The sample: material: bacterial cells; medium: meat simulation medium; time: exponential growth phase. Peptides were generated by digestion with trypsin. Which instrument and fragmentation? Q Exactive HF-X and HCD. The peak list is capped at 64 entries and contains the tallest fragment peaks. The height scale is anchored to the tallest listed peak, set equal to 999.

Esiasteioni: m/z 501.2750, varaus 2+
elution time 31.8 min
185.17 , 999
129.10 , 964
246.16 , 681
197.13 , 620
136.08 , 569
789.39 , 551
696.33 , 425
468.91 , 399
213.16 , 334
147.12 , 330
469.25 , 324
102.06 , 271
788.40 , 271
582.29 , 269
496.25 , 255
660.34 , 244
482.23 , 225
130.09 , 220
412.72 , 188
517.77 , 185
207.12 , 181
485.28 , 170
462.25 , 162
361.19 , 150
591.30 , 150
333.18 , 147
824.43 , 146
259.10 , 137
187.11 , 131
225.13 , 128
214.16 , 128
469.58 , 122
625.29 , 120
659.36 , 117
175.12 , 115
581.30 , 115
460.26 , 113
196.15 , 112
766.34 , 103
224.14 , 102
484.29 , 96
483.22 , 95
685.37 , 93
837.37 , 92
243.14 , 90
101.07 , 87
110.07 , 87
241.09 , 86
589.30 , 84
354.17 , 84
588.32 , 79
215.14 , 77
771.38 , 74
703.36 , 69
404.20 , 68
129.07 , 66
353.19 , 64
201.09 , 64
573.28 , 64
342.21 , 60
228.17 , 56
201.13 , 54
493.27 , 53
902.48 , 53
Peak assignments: imm E (102.06) | y(1) (175.12) | a(2) (185.17) | b(2) (213.16) | y(2) (246.16) | b(3) (342.21) | y(3) (361.19) | y(4) (460.26) | y(5) (589.30) | y(6) (660.34) | y(7)-H2O (771.38) | y(7) (789.39) | y(8) (902.48)
Best match: VIEAEVN(deam)AR
P(correct): 0.99
Mods: deamidation on N7
Formula: C42H72N12O16
Calculated mass: 1000.5189 Da
Precursor error: +16.5 ppm
Share of listed intensity explained: 29%
Protein match: Alanine--tRNA ligase (alaS, A0A1D2KAI1)
Protein's organism: Brochothrix thermosphacta
Order taken from the database: none